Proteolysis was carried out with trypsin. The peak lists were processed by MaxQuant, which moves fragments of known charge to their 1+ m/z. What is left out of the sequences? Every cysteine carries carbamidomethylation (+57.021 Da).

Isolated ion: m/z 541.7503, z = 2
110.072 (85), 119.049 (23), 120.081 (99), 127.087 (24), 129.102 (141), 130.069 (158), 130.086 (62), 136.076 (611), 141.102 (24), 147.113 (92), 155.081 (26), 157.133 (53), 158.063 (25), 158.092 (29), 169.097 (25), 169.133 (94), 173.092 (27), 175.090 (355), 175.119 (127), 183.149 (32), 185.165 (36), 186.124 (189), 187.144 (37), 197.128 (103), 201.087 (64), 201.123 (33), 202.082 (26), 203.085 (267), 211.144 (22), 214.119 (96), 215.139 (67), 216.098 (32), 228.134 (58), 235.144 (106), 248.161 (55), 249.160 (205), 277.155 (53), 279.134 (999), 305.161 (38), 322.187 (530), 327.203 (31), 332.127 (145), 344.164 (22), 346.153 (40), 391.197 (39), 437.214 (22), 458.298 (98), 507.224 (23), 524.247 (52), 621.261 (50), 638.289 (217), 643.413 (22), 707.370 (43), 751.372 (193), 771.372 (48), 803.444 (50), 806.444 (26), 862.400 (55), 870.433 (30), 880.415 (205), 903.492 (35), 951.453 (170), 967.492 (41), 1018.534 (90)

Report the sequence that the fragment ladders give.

Precursor: m/z 541.7503; charge: 2+; neutral mass: 1081.486 Da.

y fragments, read from the C-terminus, starting with one water and one proton (19.018):
y1 175.119: +156.101 = R
y2 322.187: +147.068 = F
y3 437.214: +115.027 = D
y4 524.247: +87.033 = S
y5 638.289: +114.042 = N
y6 751.372: +113.083 = L/I
y7 880.415: +129.043 = E
y8 951.453: +71.038 = A
The whole peptide (MH+) lies 131.04 above the last y ion, matching M

Take a proton (1.007) as the start and read the b series from the N-terminus:
b2 203.085: +202.078 = a gap that may be A + M, or D + S, or T + T (this step gives no order)
b3 332.127: +129.042 = E

With a calculated mass of 1081.486 Da, MAEINSDFR is the matched peptide. The steps do not tell L from I, so the letters chosen there are not shown by the ladders.

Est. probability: 99%
Ion assignments: 120.081 [Imm-F]; 158.092 [y1-NH3]; 175.090 [a2]; 175.119 [y1]; 203.085 [b2]; 305.161 [y2-NH3]; 322.187 [y2]; 332.127 [b3]; 437.214 [y3]; 507.224 [y4-NH3]; 524.247 [y4]; 621.261 [y5-NH3]; 638.289 [y5]; 751.372 [y6]; 862.400 [y7-H2O]; 880.415 [y7]; 951.453 [y8]